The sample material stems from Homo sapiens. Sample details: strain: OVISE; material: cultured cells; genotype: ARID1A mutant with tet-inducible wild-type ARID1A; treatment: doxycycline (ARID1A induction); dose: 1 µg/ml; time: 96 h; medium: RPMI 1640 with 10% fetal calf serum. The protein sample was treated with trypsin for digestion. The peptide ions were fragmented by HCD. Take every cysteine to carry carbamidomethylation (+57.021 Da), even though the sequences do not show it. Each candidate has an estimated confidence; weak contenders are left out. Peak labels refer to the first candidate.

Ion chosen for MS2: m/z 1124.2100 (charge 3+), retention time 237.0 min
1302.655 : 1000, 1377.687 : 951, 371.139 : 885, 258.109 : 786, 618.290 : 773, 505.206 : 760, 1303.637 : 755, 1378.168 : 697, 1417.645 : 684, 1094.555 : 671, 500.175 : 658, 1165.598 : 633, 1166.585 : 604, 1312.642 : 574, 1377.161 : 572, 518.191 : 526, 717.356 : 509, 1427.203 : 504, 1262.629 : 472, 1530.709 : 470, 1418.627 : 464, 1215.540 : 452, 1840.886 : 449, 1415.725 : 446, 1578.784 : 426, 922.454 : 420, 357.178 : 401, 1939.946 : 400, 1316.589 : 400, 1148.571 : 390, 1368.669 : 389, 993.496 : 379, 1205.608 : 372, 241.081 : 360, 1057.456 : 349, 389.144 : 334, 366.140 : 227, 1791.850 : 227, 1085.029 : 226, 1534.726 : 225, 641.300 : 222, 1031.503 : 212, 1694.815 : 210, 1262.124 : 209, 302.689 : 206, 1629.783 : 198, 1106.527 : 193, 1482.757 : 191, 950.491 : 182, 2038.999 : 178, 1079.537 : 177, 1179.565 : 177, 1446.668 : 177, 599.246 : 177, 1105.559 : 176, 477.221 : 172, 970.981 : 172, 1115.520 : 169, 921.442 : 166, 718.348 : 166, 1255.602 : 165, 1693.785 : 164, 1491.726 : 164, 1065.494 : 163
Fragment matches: QE internal 258.109, QEV internal 357.178, b(3)-H2O 371.139, b(3) 389.144, b(4)-H2O 500.175, b(4) 518.191, b(5)-H2O 599.246, y(9) 993.496, b(9)-H2O 1057.456, y(10) 1094.555, y(20)++ 1148.571, y(11) 1165.598, y(22)++ 1262.629, y(12) 1302.655, y(24)-H2O++ 1368.669, y(24)++ 1377.687, y(13) 1415.725, b(24)-H2O++ 1418.627, y(25)++ 1427.203, y(26)++ 1491.726, b(13) 1530.709, y(14) 1578.784, y(16) 1840.886, y(17) 1939.946, y(18) 2038.999
Likeliest peptide: EMQEVETN(+0.98)LQEVVFDYLHATAYQNTALGR
Estimated probability: 0.50
Alternative assignments: EMQEVETNLQEVVFDYLHATAYQNTALGR as its M+1 isotope (confidence 0.35); EMQEVETNLQ(+0.98)EVVFDYLHATAYQNTALGR (confidence 0.10)
Taxon: Homo sapiens; Neutral mass: 3369.608 Da